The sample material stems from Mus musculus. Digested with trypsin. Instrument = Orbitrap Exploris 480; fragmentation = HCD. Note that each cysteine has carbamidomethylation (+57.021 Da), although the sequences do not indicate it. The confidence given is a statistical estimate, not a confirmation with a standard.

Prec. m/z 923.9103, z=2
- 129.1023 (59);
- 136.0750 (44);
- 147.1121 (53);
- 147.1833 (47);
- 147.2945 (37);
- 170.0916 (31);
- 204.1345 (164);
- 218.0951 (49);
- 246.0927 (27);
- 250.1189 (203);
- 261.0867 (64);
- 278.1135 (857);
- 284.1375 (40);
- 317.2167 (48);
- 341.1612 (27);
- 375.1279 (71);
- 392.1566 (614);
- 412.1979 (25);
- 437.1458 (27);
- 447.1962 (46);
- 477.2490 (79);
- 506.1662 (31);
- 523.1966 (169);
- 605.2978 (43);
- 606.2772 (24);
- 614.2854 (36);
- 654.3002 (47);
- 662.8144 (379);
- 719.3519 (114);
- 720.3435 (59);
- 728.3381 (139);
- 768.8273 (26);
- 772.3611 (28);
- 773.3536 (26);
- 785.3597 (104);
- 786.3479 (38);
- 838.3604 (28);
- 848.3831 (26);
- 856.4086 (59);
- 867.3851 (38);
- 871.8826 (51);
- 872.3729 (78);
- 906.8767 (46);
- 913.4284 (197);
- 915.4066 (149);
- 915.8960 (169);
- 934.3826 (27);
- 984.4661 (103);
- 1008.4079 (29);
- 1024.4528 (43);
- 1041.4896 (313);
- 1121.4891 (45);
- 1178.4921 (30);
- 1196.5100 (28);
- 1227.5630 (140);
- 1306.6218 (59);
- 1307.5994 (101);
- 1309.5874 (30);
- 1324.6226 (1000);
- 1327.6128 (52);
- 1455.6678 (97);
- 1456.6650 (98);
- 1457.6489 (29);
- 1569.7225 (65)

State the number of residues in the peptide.
Residues: 16.

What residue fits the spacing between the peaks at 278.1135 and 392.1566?
Taking the difference yields 114.0431, in agreement with asparagine (N), residue mass 114.0429.

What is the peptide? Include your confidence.
#1 NYNMPWGAGHNQCLGK - 99%

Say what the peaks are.
147.1121 -> y1 +K | 204.1345 -> y2 +G | 317.2167 -> y3 +L | 477.2490 -> y4 +C | 605.2978 -> y5 +Q | 719.3519 -> y6 +N | 856.4086 -> y7 +H | 913.4284 -> y8 +G | 984.4661 -> y9 +A | 1041.4896 -> y10 +G | 1227.5630 -> y11 +W | 614.2854 -> y11^2+ | 1324.6226 -> y12 +P | 662.8144 -> y12^2+ | 1455.6678 -> y13 +M | 728.3381 -> y13^2+ | 1569.7225 -> y14 +N | 785.3597 -> y14^2+ | 278.1135 -> b2 +NY | 392.1566 -> b3 +N | 523.1966 -> b4 +M | 934.3826 -> b8 | 129.1023 -> y1-H2O | 1024.4528 -> y10-NH3 | 1307.5994 -> y12-NH3 | 654.3002 -> y12-NH3^2+ | 261.0867 -> b2-NH3 | 375.1279 -> b3-NH3 | 506.1662 -> b4-NH3 | 250.1189 -> a2 | 915.4066 -> p-NH3^2+ | 218.0951 -> internal-NM-CO | 246.0927 -> internal-NM | 284.1375 -> internal-PW | 341.1612 -> internal-PWG | 412.1979 -> internal-PWGA | 606.2772 -> internal-PWGAGH | 136.0750 -> immonium Y | 1456.6650 -> y13 isotope

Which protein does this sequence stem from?
Prostacyclin synthase (Ptgis, O35074), residues 430 to 445.

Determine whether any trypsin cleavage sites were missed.
The peptide contains none.

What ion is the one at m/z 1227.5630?
Assignment for m/z 1227.5630: y11, i.e. the last 11 residues (WGAGHNQCLGK), charge 1+.